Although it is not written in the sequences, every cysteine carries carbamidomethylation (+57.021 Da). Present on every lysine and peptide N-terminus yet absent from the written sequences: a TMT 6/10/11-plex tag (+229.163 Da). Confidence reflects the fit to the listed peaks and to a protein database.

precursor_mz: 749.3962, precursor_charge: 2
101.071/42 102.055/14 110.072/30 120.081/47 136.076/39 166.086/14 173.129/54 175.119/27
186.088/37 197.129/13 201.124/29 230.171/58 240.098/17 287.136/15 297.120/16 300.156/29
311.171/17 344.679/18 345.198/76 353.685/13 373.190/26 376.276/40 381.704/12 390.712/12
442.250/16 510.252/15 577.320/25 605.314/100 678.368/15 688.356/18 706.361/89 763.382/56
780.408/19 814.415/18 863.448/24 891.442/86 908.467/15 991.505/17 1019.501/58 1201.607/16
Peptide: DPYTGQQISLF, 99%
PTMs: only the fixed ones
Formula: C66[13C]4H105N14[15N]O21
Error: +4.3 ppm
Bond coverage: 8 of 10
Precursor neutral mass: 1496.778 Da
Peptide ends: one end was not made by the enzyme
Labelled peaks: 101.071 immonium Q, 120.081 immonium F, 136.076 immonium Y, 166.086 y1, 173.129 int(IS-CO), 186.088 int(GQ), 201.124 int(IS), 230.171 cleaved tag, 287.136 int(TGQ), 345.198 b1, 442.250 b2, 577.320 a3, 605.314 b3, 678.368 a4, 688.356 b4-H2O, 706.361 b4, 763.382 b5, 863.448 a6, 891.442 b6, 991.505 a7, 1019.501 b7, 1201.607 b9-H2O

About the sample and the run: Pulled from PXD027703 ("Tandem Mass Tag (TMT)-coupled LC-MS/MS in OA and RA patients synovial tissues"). This one is from Homo sapiens. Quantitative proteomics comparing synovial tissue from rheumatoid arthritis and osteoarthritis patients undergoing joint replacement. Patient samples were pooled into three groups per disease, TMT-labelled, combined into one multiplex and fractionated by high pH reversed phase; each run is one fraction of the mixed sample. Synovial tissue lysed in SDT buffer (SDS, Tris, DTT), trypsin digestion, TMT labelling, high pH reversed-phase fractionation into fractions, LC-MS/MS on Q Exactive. Protein cleavage by trypsin. Precursors were fragmented using HCD; instrument: Q Exactive.